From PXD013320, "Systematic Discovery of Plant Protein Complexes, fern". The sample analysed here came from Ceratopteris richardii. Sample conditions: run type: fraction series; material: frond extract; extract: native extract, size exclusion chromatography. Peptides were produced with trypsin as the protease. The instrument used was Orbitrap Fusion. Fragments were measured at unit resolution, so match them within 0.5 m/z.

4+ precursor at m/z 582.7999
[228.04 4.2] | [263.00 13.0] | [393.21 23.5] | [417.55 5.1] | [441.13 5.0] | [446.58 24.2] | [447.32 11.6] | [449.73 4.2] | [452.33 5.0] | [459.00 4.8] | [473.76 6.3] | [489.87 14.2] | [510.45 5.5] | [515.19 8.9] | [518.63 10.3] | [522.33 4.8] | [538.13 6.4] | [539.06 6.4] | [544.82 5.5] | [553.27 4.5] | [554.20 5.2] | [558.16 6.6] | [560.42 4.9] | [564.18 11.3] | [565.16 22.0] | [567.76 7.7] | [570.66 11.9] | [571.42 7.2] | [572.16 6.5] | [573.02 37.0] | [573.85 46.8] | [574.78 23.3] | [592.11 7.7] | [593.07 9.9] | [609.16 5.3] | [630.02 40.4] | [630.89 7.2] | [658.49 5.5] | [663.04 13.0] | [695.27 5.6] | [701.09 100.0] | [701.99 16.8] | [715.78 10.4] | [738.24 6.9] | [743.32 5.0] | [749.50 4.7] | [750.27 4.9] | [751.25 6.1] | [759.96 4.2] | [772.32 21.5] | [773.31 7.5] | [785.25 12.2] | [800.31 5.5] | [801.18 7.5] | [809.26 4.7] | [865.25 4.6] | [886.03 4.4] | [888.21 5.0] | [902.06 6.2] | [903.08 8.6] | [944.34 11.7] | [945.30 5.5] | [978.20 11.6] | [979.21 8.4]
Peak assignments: 785.25: y7 | 393.21: y7^2+ | 518.63: y9^2+ +HL | 944.34: y16^2+ | 630.02: y16^3+ | 663.04: y17^3+ +V | 228.04: b2 +VQ | 441.13: b4 +NV | 554.20: b5 +I | 715.78: b12^2+ | 772.32: b13^2+ +L | 701.09: y18^3+ or y12^2+
Putative peptide: VQNVIEM[Oxidation]PHNDHLPLIEASR, very high
Mods: oxidation on M7
Chemical formula: C100H162N30O32S
Calculated mass: 2327.1692 Da
Bond coverage: 7 of 19
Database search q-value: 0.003
Taxon: Ceratopteris richardii
Stretches of unproven order: V1-Q2, E6-D11, P14-R20